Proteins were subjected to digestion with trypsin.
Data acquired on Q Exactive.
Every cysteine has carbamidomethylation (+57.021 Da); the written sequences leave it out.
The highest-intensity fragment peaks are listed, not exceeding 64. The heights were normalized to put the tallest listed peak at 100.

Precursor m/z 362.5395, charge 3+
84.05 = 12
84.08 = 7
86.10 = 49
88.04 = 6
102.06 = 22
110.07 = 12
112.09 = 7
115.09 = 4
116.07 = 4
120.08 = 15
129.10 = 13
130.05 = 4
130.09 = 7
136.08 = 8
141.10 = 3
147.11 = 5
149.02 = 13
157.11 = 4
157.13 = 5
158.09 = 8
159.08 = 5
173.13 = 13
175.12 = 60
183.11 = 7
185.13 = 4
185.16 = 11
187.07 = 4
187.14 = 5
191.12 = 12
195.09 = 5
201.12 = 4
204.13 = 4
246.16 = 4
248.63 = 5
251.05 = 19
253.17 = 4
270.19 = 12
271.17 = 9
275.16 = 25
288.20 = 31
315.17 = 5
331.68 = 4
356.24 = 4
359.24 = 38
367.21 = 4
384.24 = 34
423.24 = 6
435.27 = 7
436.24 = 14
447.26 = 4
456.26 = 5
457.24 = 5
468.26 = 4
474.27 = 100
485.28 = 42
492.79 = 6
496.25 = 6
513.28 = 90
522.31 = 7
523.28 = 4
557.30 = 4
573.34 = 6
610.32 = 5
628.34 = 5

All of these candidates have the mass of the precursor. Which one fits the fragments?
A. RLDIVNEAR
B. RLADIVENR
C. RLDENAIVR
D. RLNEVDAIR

Chosen: D (RLNEVDAIR). In terms of matched b and y ions, the counts are 4 for A, 3 for B, 3 for C and 9 for D.

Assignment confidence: 99%
Matched peaks: 474.27 [y4]; 513.28 [b4]; 175.12 [y1]; 86.10 [imm L/I]; 485.28 [a4]; 359.24 [y3]; 384.24 [b3]; 288.20 [y2]; 102.06 [imm E]; 84.05 [imm E-H2O]; 270.19 [b2]; 271.17 [y2-NH3]; 158.09 [y1-NH3]; 112.09 [imm R-NH3]; 573.34 [y5]; 88.04 [imm D]; 496.25 [b4-NH3]; 159.08 [internal DA-CO]; 456.26 [b8²⁺]; 157.13 [internal AI-CO]; 248.63 [b4-NH3²⁺]; 457.24 [y4-NH3]; 187.07 [internal DA]; 157.11 [y1-H2O]; 185.13 [internal AI]; 253.17 [b2-NH3]; 367.21 [b3-NH3]; 356.24 [a3]